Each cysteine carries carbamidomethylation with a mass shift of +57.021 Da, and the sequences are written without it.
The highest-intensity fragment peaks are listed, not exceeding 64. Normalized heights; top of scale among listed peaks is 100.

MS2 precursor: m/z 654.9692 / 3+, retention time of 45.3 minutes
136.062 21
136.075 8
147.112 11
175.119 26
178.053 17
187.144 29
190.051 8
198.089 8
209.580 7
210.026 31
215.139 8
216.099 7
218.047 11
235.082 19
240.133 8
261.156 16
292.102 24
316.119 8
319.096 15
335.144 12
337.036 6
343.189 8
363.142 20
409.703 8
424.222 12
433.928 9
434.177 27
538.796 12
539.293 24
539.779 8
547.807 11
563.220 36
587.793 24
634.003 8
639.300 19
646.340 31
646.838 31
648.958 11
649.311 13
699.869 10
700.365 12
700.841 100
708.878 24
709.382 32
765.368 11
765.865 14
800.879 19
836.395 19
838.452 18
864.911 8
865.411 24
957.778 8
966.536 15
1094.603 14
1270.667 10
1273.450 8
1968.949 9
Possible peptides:
#1 HN[Ammonia-loss]GAAEPEPEAETARGTSR | low
Fragment matches:
136.062 21 ?
136.075 8 ?
147.112 11 ?
175.119 26 y1
178.053 17 ?
187.144 29 ?
190.051 8 ?
198.089 8 ?
209.580 7 ?
210.026 31 ?
215.139 8 ?
216.099 7 ?
218.047 11 ?
235.082 19 b2
240.133 8 ?
261.156 16 ?
292.102 24 b3
316.119 8 ?
319.096 15 ?
335.144 12 a4
337.036 6 ?
343.189 8 ?
363.142 20 b4
409.703 8 ?
424.222 12 ?
433.928 9 ?
434.177 27 b5
538.796 12 ?
539.293 24 ?
539.779 8 ?
547.807 11 ?
563.220 36 b6
587.793 24 y11(2+)
634.003 8 ?
639.300 19 ?
646.340 31 ?
646.838 31 ?
648.958 11 parent-H2O(3+)
649.311 13 ?
699.869 10 ?
700.365 12 ?
700.841 100 y13(2+)
708.878 24 ?
709.382 32 ?
765.368 11 y14(2+)
765.865 14 y14(2+)+i
800.879 19 y15(2+)
836.395 19 y16(2+)
838.452 18 ?
864.911 8 y17(2+)
865.411 24 ?
957.778 8 ?
966.536 15 ?
1094.603 14 ?
1270.667 10 ?
1273.450 8 ?
1968.949 9 ?

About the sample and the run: The study's record names Homo sapiens and Mus musculus. The digest was prepared with trypsin. The peptides were measured on Q Exactive.